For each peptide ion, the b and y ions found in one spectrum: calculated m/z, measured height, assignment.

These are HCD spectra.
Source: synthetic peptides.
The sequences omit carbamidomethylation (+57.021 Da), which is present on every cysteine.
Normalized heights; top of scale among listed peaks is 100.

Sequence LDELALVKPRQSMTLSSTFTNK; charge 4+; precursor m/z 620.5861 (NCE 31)
* 147.113 -> 49 = y1
* 229.118 -> 59 = b2
* 261.156 -> 35 = y2
* 305.663 -> 8 = y5 2+
* 358.161 -> 65 = b3
* 362.203 -> 41 = y3
* 471.245 -> 11 = b4
* 509.272 -> 51 = y4
* 528.292 -> 8 = b14 3+
* 542.282 -> 35 = b5
* 610.320 -> 43 = y5
* 655.366 -> 16 = b6
* 670.366 -> 27 = y18 3+
* 697.352 -> 51 = y6
* 708.061 -> 14 = y19 3+
* 741.411 -> 16 = b13 2+
* 751.075 -> 41 = y20 3+
* 754.435 -> 11 = b7
* 778.411 -> 19 = b21 3+
* 784.384 -> 100 = y7
* 789.418 -> 97 = y21 3+
* 791.935 -> 86 = b14 2+
* 799.404 -> 38 = y14 2+
* 848.477 -> 14 = b15 2+
* 863.451 -> 32 = y15 2+
* 891.993 -> 14 = b16 2+
* 897.468 -> 19 = y8
* 912.985 -> 24 = y16 2+
* 969.527 -> 27 = y17 2+
* 998.515 -> 8 = y9
* 1005.046 -> 16 = y18 2+
* 1061.588 -> 8 = y19 2+

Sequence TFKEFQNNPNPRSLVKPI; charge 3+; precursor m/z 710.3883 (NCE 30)
* 229.155 -> 100 = y2
* 249.123 -> 5 = b2
* 357.250 -> 8 = y3
* 377.218 -> 3 = b3
* 506.261 -> 11 = b4
* 560.846 -> 4 = y10 2+
* 653.329 -> 3 = b5
* 674.888 -> 3 = y12 2+
* 781.388 -> 3 = b6
* 812.452 -> 8 = y14 2+
* 837.423 -> 6 = b14 2+
* 876.973 -> 8 = y15 2+
* 886.958 -> 10 = b15 2+
* 909.588 -> 3 = y8
* 941.021 -> 11 = y16 2+
* 951.005 -> 28 = b16 2+
* 1220.569 -> 2 = b10

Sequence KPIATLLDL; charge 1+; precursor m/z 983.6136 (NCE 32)
* 226.155 -> 18 = b2
* 339.239 -> 57 = b3
* 410.276 -> 63 = b4
* 511.324 -> 47 = b5
* 624.408 -> 100 = b6
* 737.492 -> 96 = b7
* 852.519 -> 74 = b8
* 855.519 -> 14 = y8

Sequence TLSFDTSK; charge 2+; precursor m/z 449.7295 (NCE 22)
* 215.139 -> 31 = b2
* 302.171 -> 2 = b3
* 335.193 -> 2 = y3
* 399.206 -> 2 = y7 2+
* 450.219 -> 5 = y4
* 597.288 -> 6 = y5
* 684.320 -> 100 = y6
* 797.404 -> 3 = y7

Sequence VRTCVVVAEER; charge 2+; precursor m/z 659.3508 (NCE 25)
* 175.119 -> 32 = y1
* 256.177 -> 6 = b2
* 304.162 -> 100 = y2
* 357.224 -> 2 = b3
* 504.241 -> 6 = y4
* 603.310 -> 3 = y5
* 616.324 -> 3 = b5
* 702.378 -> 10 = y6
* 715.392 -> 3 = b6
* 814.460 -> 11 = b7
* 885.497 -> 10 = b8
* 961.477 -> 3 = y8
* 1014.540 -> 97 = b9
* 1062.525 -> 24 = y9
* 1143.583 -> 29 = b10

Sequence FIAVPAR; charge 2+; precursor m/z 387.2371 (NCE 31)
* 175.119 -> 16 = y1
* 257.161 -> 3 = y5 2+
* 261.160 -> 11 = b2
* 332.197 -> 4 = b3
* 343.209 -> 19 = y3
* 442.277 -> 10 = y4
* 513.314 -> 100 = y5
* 626.398 -> 9 = y6

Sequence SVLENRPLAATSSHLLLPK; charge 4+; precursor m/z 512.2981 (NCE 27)
* 147.113 -> 1 = y1
* 187.108 -> 16 = b2
* 244.166 -> 10 = y2
* 300.192 -> 2 = b3
* 357.250 -> 2 = y3
* 360.742 -> 1 = y6 2+
* 447.774 -> 2 = y8 2+
* 498.298 -> 2 = y9 2+
* 533.816 -> 1 = y10 2+
* 539.986 -> 10 = y15 3+
* 569.335 -> 1 = y11 2+
* 583.000 -> 21 = y16 3+
* 583.418 -> 1 = y5
* 620.695 -> 100 = y17 3+
* 720.477 -> 1 = y6
* 807.509 -> 1 = y7
* 809.475 -> 9 = y15 2+
* 894.541 -> 2 = y8

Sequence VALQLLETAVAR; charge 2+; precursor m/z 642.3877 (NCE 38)
* 171.113 -> 45 = b2
* 175.119 -> 26 = y1
* 246.156 -> 11 = y2
* 284.197 -> 18 = b3
* 345.224 -> 7 = y3
* 412.255 -> 11 = b4
* 416.262 -> 13 = y4
* 517.309 -> 44 = y5
* 525.340 -> 4 = b5
* 646.352 -> 60 = y6
* 759.436 -> 100 = y7
* 872.520 -> 95 = y8
* 1000.579 -> 38 = y9
* 1113.663 -> 12 = y10
* 1184.700 -> 5 = y11

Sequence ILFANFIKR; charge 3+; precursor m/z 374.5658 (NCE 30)
* 175.119 -> 30 = y1
* 227.175 -> 11 = b2
* 282.187 -> 7 = y4 2+
* 303.214 -> 16 = y2
* 339.208 -> 21 = y5 2+
* 374.727 -> 38 = y6 2+
* 416.298 -> 31 = y3
* 448.261 -> 47 = y7 2+
* 504.803 -> 7 = y8 2+
* 563.366 -> 44 = y4
* 677.409 -> 91 = y5
* 748.446 -> 100 = y6
* 895.515 -> 20 = y7

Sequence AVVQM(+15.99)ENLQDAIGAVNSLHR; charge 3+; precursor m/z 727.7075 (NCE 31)
* 171.113 -> 32 = b2
* 175.119 -> 14 = y1
* 270.181 -> 11 = b3
* 312.178 -> 9 = y2
* 313.672 -> 2 = y5 2+
* 363.206 -> 2 = y6 2+
* 398.240 -> 4 = b4
* 398.725 -> 3 = y7 2+
* 425.262 -> 4 = y3
* 427.236 -> 13 = y8 2+
* 483.778 -> 6 = y9 2+
* 512.294 -> 9 = y4
* 519.296 -> 3 = y10 2+
* 545.275 -> 3 = b5
* 576.810 -> 3 = y11 2+
* 626.337 -> 25 = y5
* 640.839 -> 5 = y12 2+
* 674.318 -> 3 = b6
* 697.381 -> 3 = y13 2+
* 725.405 -> 19 = y6
* 754.402 -> 5 = y14 2+
* 788.361 -> 8 = b7
* 796.442 -> 15 = y7
* 818.924 -> 8 = y15 2+
* 853.464 -> 100 = y8
* 892.441 -> 21 = y16 2+
* 901.445 -> 6 = b8
* 956.471 -> 6 = y17 2+
* 966.548 -> 23 = y9
* 1006.005 -> 7 = y18 2+
* 1037.585 -> 12 = y10
* 1144.530 -> 3 = b10
* 1152.612 -> 15 = y11
* 1215.567 -> 4 = b11
* 1280.671 -> 7 = y12

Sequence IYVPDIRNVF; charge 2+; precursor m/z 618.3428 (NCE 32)
* 166.086 -> 3 = y1
* 277.155 -> 75 = b2
* 376.223 -> 4 = b3
* 430.735 -> 23 = y7 2+
* 480.269 -> 2 = y8 2+
* 535.299 -> 2 = y4
* 648.383 -> 58 = y5
* 763.410 -> 8 = y6
* 860.462 -> 100 = y7
* 959.531 -> 23 = y8
* 1122.594 -> 6 = y9

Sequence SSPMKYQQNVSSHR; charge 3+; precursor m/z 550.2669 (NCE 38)
* 175.071 -> 28 = b2
* 175.119 -> 26 = y1
* 200.109 -> 1 = y3 2+
* 243.625 -> 3 = y4 2+
* 293.159 -> 1 = y5 2+
* 312.178 -> 9 = y2
* 399.210 -> 19 = y3
* 403.165 -> 2 = b4
* 478.239 -> 2 = y8 2+
* 486.242 -> 100 = y4
* 531.260 -> 2 = b5
* 559.771 -> 7 = y9 2+
* 585.310 -> 30 = y5
* 623.818 -> 25 = y10 2+
* 689.338 -> 17 = y11 2+
* 694.323 -> 3 = b6
* 699.353 -> 34 = y6
* 737.865 -> 17 = y12 2+
* 822.381 -> 1 = b7
* 827.412 -> 21 = y7
* 950.440 -> 1 = b8
* 955.470 -> 20 = y8
* 1118.534 -> 28 = y9
* 1246.629 -> 6 = y10
* 1377.669 -> 2 = y11

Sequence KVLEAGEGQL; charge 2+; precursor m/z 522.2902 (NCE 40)
* 132.102 -> 100 = y1
* 228.171 -> 15 = b2
* 260.160 -> 6 = y2
* 271.171 -> 3 = b5 2+
* 299.682 -> 3 = b6 2+
* 317.182 -> 5 = y3
* 341.255 -> 35 = b3
* 364.203 -> 3 = b7 2+
* 470.297 -> 34 = b4
* 503.246 -> 2 = y5
* 541.334 -> 35 = b5
* 574.283 -> 9 = y6
* 598.356 -> 46 = b6
* 727.398 -> 49 = b7
* 784.420 -> 23 = b8
* 912.479 -> 15 = b9

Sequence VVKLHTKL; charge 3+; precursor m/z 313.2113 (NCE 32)
* 132.102 -> 39 = y1
* 199.144 -> 8 = b2
* 249.655 -> 16 = y4 2+
* 260.197 -> 56 = y2
* 306.197 -> 6 = y5 2+
* 361.245 -> 100 = y3
* 370.245 -> 35 = y6 2+
* 419.779 -> 10 = y7 2+
* 498.303 -> 100 = y4
* 611.388 -> 57 = y5
* 739.482 -> 33 = y6